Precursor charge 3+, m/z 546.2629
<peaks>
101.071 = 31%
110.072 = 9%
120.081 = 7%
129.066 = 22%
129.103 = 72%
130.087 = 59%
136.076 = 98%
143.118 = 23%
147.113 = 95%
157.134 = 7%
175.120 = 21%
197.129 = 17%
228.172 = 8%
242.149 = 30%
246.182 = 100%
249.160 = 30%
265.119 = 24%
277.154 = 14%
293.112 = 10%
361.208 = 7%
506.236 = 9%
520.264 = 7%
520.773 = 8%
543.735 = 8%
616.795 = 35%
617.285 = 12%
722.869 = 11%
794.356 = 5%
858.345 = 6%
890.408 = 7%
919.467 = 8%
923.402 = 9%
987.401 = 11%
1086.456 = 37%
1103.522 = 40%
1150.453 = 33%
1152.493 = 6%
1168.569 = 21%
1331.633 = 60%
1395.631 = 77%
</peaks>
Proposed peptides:
1) GAIYEGRPNGM(ox)NDVK - 0.99
Modifications: oxidation on M11 | Molecular formula: C68H109N21O24S | Species: Bacillus subtilis
What each peak is: 101.07 = a2; 129.07 = b2; 129.10 = y1-H2O; 130.09 = y1-NH3; 136.08 = imm(Y); 147.11 = y1; 228.17 = y2-H2O; 242.15 = b3; 246.18 = y2; 249.16 = internal-IY-CO; 265.12 = internal-YE-CO; 277.15 = internal-IY; 293.11 = internal-YE; 361.21 = y3; 506.24 = internal-YEGR; 616.80 = y11++; 890.41 = y8; 1103.52 = y10; 1168.57 = y11-CH4SO; 1331.63 = y12-CH4SO; 1395.63 = y12

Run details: This sample is of Bacillus subtilis subsp. subtilis str. 168 origin. The enzyme used for digestion was trypsin. Instrument of acquisition: Q Exactive.